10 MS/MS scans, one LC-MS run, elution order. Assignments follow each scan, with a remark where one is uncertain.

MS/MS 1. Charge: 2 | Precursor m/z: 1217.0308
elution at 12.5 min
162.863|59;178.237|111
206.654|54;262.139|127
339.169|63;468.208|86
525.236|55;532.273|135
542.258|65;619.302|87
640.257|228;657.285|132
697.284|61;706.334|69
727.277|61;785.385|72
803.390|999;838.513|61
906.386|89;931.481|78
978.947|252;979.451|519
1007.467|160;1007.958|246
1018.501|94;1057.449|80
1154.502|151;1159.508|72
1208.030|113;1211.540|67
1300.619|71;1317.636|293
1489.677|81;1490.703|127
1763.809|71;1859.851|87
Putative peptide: DSSEGPPGSEGDGGGQSKPSSGGGVDK via the M+1 peak - 0.99
Fragment annotation: 262.139 y2; 468.208 int. PPGSE; 532.273 y6; 619.302 y7; 706.334 y8; 727.277 b8; 785.385 y9-H2O; 803.390 y9; 931.481 y10; 978.947 y22^2+; 979.451 y22^2+ isotope; 1007.467 y23^2+; 1018.501 y11; 1208.030 parent-NH3^2+; 1300.619 y15-NH3; 1317.636 y15; 1489.677 y17; 1859.851 y21

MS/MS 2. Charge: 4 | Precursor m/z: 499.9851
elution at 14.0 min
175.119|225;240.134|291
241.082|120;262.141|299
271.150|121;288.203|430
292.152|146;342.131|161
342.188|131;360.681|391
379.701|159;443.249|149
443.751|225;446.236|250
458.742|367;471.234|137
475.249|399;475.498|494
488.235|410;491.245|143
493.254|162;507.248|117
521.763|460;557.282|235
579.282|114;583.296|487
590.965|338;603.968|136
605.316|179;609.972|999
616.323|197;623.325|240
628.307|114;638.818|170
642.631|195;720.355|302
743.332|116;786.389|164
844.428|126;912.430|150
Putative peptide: AGGRPPSYAGS[Phospho]PVHHAAER - 0.99
Fragment annotation: 175.119 y1; 271.150 int. GGR; 292.152 y5^2+; 342.188 b4; 360.681 y6^2+; 446.236 y4; 458.742 y8^2+; 493.254 y9-H3PO4^2+; 521.763 y10-H3PO4^2+; 557.282 y11-H3PO4^2+; 583.296 y5; 605.316 b7-H2O; 623.325 b7; 638.818 y12-H3PO4^2+; 642.631 y18^3+; 720.355 y6; 786.389 b8

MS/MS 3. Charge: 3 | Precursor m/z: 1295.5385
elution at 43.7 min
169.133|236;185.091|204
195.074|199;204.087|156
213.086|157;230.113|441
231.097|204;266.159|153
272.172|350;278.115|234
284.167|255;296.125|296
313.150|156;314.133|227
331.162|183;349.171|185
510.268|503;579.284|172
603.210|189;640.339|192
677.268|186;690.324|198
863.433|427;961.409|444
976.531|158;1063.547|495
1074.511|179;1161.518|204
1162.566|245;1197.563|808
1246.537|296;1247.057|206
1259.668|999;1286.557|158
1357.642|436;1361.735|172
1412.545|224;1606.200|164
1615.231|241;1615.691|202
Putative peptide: ETTQPETC[Carbamidomethyl]DGHGC[Carbamidomethyl]ETVS[Phospho]PSNSATPVSLGVQS[Phospho]PEHK via the M+1 peak - 0.20 / ETTQPETC[Carbamidomethyl]DGHGC[Carbamidomethyl]ETVSPSNSAT[Phospho]PVSLGVQS[Phospho]PEHK via the M+1 peak - 0.10 / ETTQPETC[Carbamidomethyl]DGHGC[Carbamidomethyl]ETVSPSNS[Phospho]ATPVSLGVQS[Phospho]PEHK via the M+1 peak - 0.05 / ETTQPETC[Carbamidomethyl]DGHGC[Carbamidomethyl]ETVSPS[Phospho]NSATPVSLGVQS[Phospho]PEHK via the M+1 peak - 0.05
Fragment annotation (best match): 185.091 int. PS; 213.086 b2-H2O; 230.113 int. TQ; 231.097 b2; 266.159 y2-H2O; 284.167 y2; 313.150 int. TTQ-H2O; 314.133 b3-H2O; 331.162 int. TTQ; 510.268 y4; 579.284 y5-H3PO4; 603.210 int. PETC[Carbamidomethyl]D; 677.268 y5; 863.433 y8-H3PO4; 961.409 y8; 976.531 y9-H3PO4; 1063.547 y10-H3PO4; 1074.511 y9; 1161.518 y10; 1259.668 y12-H3PO4; 1357.642 y12

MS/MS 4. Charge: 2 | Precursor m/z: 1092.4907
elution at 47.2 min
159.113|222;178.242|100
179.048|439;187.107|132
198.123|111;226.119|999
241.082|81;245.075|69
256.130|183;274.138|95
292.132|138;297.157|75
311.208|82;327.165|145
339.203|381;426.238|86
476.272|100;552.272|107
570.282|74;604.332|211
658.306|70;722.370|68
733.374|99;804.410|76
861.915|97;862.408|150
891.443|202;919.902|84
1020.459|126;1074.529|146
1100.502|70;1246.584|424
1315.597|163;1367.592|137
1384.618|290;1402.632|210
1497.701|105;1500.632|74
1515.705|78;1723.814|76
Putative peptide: SVSAPQISS[Phospho]PEESAEGADTIK via the M+1 peak - 0.98
Fragment annotation: 159.113 a2; 187.107 b2; 198.123 int. PQ-CO; 226.119 int. PQ; 256.130 b3-H2O; 274.138 b3; 297.157 int. APQ; 327.165 b4-H2O; 339.203 int. PQI; 426.238 int. PQIS; 476.272 y4; 552.272 b6-H2O; 570.282 b6; 604.332 y6; 658.306 y13-H3PO4^2+; 733.374 y7; 804.410 y8; 891.443 y9; 919.902 y17^2+; 1246.584 y12; 1315.597 y13-H3PO4; 1402.632 y14-H3PO4; 1500.632 y14; 1515.705 y15-H3PO4

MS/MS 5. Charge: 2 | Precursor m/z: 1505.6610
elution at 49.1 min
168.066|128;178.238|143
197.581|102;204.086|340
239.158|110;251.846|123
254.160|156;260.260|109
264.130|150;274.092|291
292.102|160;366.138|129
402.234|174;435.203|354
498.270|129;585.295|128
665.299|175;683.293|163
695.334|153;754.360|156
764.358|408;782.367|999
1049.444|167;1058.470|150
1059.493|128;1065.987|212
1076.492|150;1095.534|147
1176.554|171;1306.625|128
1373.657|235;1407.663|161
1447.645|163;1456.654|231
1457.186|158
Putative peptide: SPPDQSAVPNT[Phospho]PPST[Phospho]PVKLEEAGDGC[Carbamidomethyl]AK via the M+1 peak - 0.30 / SPPDQSAVPNTPPS[Phospho]T[Phospho]PVKLEEAGDGC[Carbamidomethyl]AK via the M+1 peak - 0.15 / SPPDQSAVPNT[Phospho]PPS[Phospho]TPVKLEEAGDGC[Carbamidomethyl]AK via the M+1 peak - 0.10
Fragment annotation (best match): 264.130 b3-H2O; 435.203 y4; 683.293 b7; 764.358 b8-H2O; 782.367 b8; 1049.444 y10; 1076.492 b11-H3PO4; 1373.657 y13

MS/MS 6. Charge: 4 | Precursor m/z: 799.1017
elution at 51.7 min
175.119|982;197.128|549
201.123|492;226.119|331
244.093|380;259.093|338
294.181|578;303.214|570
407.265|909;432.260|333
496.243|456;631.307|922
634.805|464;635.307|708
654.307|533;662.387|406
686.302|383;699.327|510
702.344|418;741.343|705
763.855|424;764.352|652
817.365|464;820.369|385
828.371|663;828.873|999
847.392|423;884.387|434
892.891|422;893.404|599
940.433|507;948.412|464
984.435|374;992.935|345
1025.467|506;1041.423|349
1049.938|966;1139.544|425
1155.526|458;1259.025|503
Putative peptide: TAPPVLPTGY[Phospho]DSEEEEESRPMSYDEKR via the M+1 peak - 0.55 / T[Phospho]APPVLPTGYDSEEEEESRPMSYDEKR via the M+1 peak - 0.15 / TAPPVLPT[Phospho]GYDSEEEEESRPMSYDEKR via the M+1 peak - 0.10 / TAPPVLPTGYDS[Phospho]EEEEESRPMSYDEKR via the M+1 peak - 0.05
Fragment annotation (best match): 175.119 y1; 294.181 int. PPV; 303.214 y2; 407.265 int. PPVL; 432.260 y3; 634.805 y10^2+; 635.307 y10^2+ isotope; 699.327 y11^2+; 763.855 y12^2+; 764.352 y12^2+ isotope; 828.371 y13^2+; 828.873 y13^2+ isotope; 884.387 y14-NH3^2+; 892.891 y14^2+; 948.412 y15-H2O^2+; 1025.467 y8; 1049.938 y17-NH3^2+

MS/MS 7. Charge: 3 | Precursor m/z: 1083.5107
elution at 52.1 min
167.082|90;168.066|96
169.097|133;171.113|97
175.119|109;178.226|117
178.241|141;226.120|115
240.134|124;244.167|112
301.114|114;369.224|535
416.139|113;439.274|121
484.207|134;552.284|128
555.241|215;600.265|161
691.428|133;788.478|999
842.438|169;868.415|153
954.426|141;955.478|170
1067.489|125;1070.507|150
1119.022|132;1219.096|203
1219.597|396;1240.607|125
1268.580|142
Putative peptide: IADGNEITTGTMVSSIDSEKQ[Deamidated]DS[Phospho]PPPKPPR - 0.45 / IADGNEITTGTMVSSIDSEKQDS[Phospho]PPPKPPR via the M+1 peak - 0.40
Fragment annotation (best match): 175.119 y1; 301.114 int. GNE; 369.224 y3; 416.139 int. DGNE; 600.265 b6; 691.428 y6; 788.478 y7; 955.478 y8; 1070.507 y9; 1219.597 y23-H3PO4^2+; 1268.580 y23^2+

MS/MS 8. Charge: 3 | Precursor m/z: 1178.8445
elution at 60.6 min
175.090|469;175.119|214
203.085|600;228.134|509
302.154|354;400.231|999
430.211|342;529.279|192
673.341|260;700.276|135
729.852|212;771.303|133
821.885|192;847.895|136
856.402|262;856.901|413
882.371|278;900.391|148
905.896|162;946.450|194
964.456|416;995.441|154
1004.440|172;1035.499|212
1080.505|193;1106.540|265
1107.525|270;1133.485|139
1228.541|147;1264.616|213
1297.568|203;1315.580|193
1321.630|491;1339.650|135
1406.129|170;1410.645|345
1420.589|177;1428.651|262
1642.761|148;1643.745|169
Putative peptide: AMVQVSDQTMHSIPTS[Phospho]PSHGSAAAYQGFS[Phospho]PQR via the M+1 peak - 0.90 / AMVQVSDQTMHSIPT[Phospho]SPSHGSAAAYQGFS[Phospho]PQR via the M+1 peak - 0.10
Fragment annotation (best match): 175.090 a2; 175.119 y1; 203.085 b2; 228.134 int. VQ; 302.154 b3; 400.231 y3; 430.211 b4; 529.279 b5; 673.341 y6-H3PO4; 729.852 y14-H3PO4^2+; 821.885 y16-H3PO4^2+; 964.456 y8-H3PO4; 1004.440 y19-H3PO4^2+; 1035.499 y9-H3PO4; 1106.540 y10-H3PO4; 1133.485 y9; 1228.541 b11; 1264.616 y12-H3PO4; 1297.568 b12-H2O; 1315.580 b12; 1321.630 y13-H3PO4; 1410.645 b13-H2O; 1428.651 b13; 1642.761 y16-H3PO4

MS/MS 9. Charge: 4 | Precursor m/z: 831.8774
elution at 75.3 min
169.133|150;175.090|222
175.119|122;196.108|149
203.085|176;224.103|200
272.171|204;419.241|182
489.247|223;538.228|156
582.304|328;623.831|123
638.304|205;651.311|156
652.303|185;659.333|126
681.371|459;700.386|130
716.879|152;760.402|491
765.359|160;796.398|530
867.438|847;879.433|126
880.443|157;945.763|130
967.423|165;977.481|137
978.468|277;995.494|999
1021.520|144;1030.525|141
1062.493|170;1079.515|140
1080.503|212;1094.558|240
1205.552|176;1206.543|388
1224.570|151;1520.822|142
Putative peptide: MAMGVSALTHS[Phospho]PSSS[Phospho]SISSVSSVASSVGGRPSR via the M+1 peak - 0.10 / MAMGVSALTHS[Phospho]PSS[Phospho]SSISSVSSVASSVGGRPSR via the M+1 peak - 0.10 / MAMGVSALTHS[Phospho]PSSSS[Phospho]ISSVSSVASSVGGRPSR via the M+1 peak - 0.05 / MAMGVS[Phospho]ALTHSPSSS[Phospho]SISSVSSVASSVGGRPSR via the M+1 peak - 0.05
Fragment annotation (best match): 175.090 a2; 175.119 y1; 203.085 b2; 623.831 y13^2+; 716.879 y15^2+; 760.402 y16^2+; 978.468 y29^3+; 1030.525 y22-H3PO4^2+; 1079.515 y22^2+

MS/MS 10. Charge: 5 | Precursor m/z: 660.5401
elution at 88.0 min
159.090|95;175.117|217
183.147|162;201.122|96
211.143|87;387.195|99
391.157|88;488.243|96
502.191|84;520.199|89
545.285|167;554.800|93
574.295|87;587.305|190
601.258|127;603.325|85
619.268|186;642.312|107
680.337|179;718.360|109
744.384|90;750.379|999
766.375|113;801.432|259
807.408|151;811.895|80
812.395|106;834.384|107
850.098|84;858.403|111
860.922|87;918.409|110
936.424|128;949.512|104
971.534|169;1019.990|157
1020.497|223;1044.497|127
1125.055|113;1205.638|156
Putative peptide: ESGYTVLEGLPLSTQGHHWPHGITIVTPDR via the M+1 peak - 0.90
Fragment annotation: 159.090 imm. W; 175.117 y1; 183.147 int. LP-CO; 201.122 int. TV; 211.143 int. LP; 387.195 y3; 488.243 y4; 520.199 b5-H2O; 554.800 y10^2+; 587.305 y5; 603.325 y11^2+; 619.268 b6-H2O; 680.337 y18^3+; 750.379 b7; 801.432 y7; 850.098 y23^3+; 918.409 b9-H2O; 936.424 b9; 971.534 y9; 1019.990 y18^2+; 1020.497 y18^2+ isotope; 1125.055 y20^2+; 1205.638 y11

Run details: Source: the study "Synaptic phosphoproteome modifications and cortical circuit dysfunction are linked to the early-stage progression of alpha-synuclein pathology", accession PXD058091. Origin (species): Mus musculus. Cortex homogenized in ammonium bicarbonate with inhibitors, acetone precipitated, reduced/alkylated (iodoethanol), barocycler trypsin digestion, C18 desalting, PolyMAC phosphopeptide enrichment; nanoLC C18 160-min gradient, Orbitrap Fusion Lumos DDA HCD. The sample: strain: C57; material: sensorimotor cortex homogenate; treatment: alpha-synuclein preformed fibrils; time: 3 months post-injection; extract: phosphopeptide enrichment (PolyMAC). The sample was digested using trypsin. Spectra were recorded on Orbitrap Fusion Lumos using HCD fragmentation.